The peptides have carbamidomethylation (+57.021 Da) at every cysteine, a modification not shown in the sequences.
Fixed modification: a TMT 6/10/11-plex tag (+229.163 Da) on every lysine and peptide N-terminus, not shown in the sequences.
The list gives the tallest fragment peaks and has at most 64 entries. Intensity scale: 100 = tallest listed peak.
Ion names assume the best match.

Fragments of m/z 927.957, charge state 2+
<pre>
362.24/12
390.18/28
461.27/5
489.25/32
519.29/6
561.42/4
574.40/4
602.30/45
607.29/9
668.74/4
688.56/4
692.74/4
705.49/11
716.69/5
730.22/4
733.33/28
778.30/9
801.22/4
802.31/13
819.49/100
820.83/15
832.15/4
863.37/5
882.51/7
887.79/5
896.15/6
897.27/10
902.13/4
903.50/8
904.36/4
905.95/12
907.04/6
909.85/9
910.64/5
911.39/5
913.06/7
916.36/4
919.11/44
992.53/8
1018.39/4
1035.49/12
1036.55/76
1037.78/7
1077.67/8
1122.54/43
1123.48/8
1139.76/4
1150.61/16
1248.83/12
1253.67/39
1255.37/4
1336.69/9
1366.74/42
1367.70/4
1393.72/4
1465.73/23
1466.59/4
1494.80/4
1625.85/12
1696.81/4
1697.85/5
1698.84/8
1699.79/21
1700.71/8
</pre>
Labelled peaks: y7 = 819.49; b7 = 1036.55; b3 = 602.30; parent-18(2+) = 919.11; y10 = 1122.54; y12 = 1366.74; y11 = 1253.67; b2 = 489.25; b4 = 733.33; b1 = 390.18; y13 = 1465.73; b8 = 1150.61; b5-18 or y7-17 = 802.31; a1 = 362.24; y9 = 1035.49; y6 = 705.49; b9 = 1336.69; b6-18 = 903.50; y10 M+1 = 1123.48; y5 = 519.29; a2 = 461.27; y13 M+1 = 1466.59; b11 = 1494.80; b10 = 1393.72; y12 M+1 = 1367.70; a3 = 574.40; y8-18 = 916.36; b6-18 M+1 = 904.36
Putative peptide: CVLMSTDNWGTVSR (0.99)
Monoisotopic mass: 1853.8967 Da
Matched intensity: 71%
Backbone bonds with an ion: 10 of 13
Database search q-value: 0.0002
Neutral mass: 1853.899 Da
Residues the ladder does not order: T6-D7, V12-R14

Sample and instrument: This one is from Paratrimastix pyriformis. Conditions of this sample: material: cells; tmt channels: differential centrifugation subcellular fractions (LOPIT). The protease used was trypsin. Peptides were fragmented with CID and the spectra were recorded on Orbitrap Fusion. Fragment masses are of low resolution, good to about 0.5 m/z.